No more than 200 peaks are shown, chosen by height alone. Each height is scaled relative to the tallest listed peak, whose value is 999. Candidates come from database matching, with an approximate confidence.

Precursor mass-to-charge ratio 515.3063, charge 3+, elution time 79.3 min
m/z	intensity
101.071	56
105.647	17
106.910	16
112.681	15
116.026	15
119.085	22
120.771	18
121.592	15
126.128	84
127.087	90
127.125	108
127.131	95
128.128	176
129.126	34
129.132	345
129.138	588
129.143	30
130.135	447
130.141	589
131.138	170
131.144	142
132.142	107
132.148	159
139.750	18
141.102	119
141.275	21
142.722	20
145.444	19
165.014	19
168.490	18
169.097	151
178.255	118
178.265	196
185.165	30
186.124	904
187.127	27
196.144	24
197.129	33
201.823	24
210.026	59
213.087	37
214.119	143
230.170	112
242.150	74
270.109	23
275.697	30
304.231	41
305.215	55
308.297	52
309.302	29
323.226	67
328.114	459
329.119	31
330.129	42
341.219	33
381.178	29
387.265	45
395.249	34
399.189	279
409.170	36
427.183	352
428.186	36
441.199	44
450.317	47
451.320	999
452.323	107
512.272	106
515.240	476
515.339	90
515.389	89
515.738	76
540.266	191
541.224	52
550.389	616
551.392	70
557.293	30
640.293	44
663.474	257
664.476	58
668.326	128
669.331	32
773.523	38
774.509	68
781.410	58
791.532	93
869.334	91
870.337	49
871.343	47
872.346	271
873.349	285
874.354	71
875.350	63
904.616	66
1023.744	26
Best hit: NVPDDVLQLVK[TMTpro], probability 99%
Modified residues: a TMTpro tag on K11 | Formula: C63[13C]7H119N15[15N]2O21 | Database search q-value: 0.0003 | Measured neutral mass: 1542.897 Da
Ion assignments:
imm(Q)	101.071
tag reporter	126.128
tag reporter	127.125
tag reporter	127.131
tag reporter	128.128
tag reporter	129.126
tag reporter	129.132
tag reporter	129.138
tag reporter	129.143
tag reporter	130.135
tag reporter	130.141
tag reporter	131.138
tag reporter	131.144
tag reporter	132.142
tag reporter	132.148
a2	186.124
a2 13C	187.127
int VP	197.129
int PD	213.087
b2	214.119
int LQ	242.150
y2++	275.697
whole tag	305.215
int PDD	328.114
int PDD 13C	329.119
int DDV	330.129
int VLQ	341.219
b4-NH3	409.170
int VPDD	427.183
int VPDD 13C	428.186
y1	451.320
y1 13C	452.323
int PDDVL	540.266
b5	541.224
y2	550.389
y2 13C	551.392
b6	640.293
y3	663.474
y3 13C	664.476
int PDDVLQ	668.326
int PDDVLQ 13C	669.331
y4-H2O	773.523
y4-NH3	774.509
y4	791.532
y5	904.616

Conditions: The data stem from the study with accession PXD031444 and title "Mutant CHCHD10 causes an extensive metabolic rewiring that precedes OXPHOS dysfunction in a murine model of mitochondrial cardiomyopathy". The origin of the sample is Mus musculus. Cleavage enzyme: trypsin. Instrument = Orbitrap Fusion Lumos; fragmentation = HCD.